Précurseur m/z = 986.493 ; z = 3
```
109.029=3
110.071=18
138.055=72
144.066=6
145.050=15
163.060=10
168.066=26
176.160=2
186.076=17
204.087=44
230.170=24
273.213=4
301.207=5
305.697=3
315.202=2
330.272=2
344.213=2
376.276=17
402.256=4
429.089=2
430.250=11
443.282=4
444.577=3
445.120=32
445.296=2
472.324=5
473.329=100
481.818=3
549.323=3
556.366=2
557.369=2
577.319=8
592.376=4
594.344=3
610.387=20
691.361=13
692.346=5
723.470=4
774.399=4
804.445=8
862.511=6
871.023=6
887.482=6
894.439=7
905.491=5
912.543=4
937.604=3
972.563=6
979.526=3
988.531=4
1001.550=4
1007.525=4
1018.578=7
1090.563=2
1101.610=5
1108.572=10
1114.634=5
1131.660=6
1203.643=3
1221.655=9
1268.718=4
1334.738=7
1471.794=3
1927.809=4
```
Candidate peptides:
- [+229.1629]-AEFN[+1216.4229]ITLIHPK[+229.1629], 90%
Molecular formula: C122[13C]8H211N19[15N]2O55 | Explained intensity: 72% | Measured neutral mass: 2956.457 Da | Residues the ladder does not order: none
Ion assignments: [(376.276, "y1"), (473.329, "y2"), (610.387, "y3"), (305.697, "y3^2"), (723.470, "y4"), (937.604, "y6"), (301.207, "b1"), (430.250, "b2"), (577.319, "b3"), (691.361, "b4"), (804.445, "b5"), (905.491, "b6"), (1018.578, "b7"), (1131.660, "b8"), (1268.718, "b9"), (592.376, "y3-H2O"), (887.482, "b6-H2O"), (1001.550, "b7-NH3"), (1114.634, "b8-NH3"), (273.213, "a1"), (402.256, "a2"), (549.323, "a3"), (138.055, "oxonium HexNAc fragment"), (144.066, "oxonium HexNAc fragment"), (168.066, "oxonium HexNAc-2H2O"), (186.076, "oxonium HexNAc-H2O"), (204.087, "oxonium HexNAc"), (871.023, "Y0^2"), (972.563, "Y1^2"), (110.071, "H immonium"), (230.170, "tag ion")]

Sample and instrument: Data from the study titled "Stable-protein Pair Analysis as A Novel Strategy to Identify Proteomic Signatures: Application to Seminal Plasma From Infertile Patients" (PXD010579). The sample material stems from Homo sapiens. Sample details: material: seminal plasma. Enzyme used for proteolysis: trypsin. Instrument and fragmentation method: LTQ Orbitrap Velos, HCD.